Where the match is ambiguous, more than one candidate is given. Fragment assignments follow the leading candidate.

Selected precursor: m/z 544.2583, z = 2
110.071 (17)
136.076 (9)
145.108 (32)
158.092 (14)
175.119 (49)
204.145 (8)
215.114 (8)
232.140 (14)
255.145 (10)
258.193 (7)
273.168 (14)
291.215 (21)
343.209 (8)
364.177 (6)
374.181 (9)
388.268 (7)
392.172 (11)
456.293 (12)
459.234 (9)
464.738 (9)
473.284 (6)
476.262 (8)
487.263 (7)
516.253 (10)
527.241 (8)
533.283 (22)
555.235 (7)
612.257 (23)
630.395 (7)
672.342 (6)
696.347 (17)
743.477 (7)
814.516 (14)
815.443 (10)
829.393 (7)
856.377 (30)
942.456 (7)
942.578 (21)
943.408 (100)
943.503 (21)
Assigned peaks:
y(1) 175.119
y(4) 476.262
y(5) 533.283
y(6) 696.347
b(1) 232.140
b(2) 392.172
b(3) 555.235
b(4) 612.257
b(6) 856.377
y(1)-NH3 158.092
y(2)-NH3 215.114
y(4)-NH3 459.234
y(5)-NH3 516.253
a(1) 204.145
a(2) 364.177
a(3) 527.241
imm Y 136.076
intact tag 145.108
Sequence: [+144.1021]-SC[+57.0215]YGPFGR
Probability: 0.99
Modified residues: an iTRAQ 4-plex tag on the N-terminus and carbamidomethylation on C2
Formula: C45[13C]3H70N13[15N]O13S
Theoretical neutral mass: 1086.5038 Da
Explained intensity: 47%
Bonds covered: 6 of 7

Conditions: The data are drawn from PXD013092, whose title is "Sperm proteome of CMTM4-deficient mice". Species sampled: Mus musculus. The sample: material: sperm; itraq mix: Cmtm4 knockout and wild type. Proteins were digested with trypsin. Analysis was carried out on Q Exactive.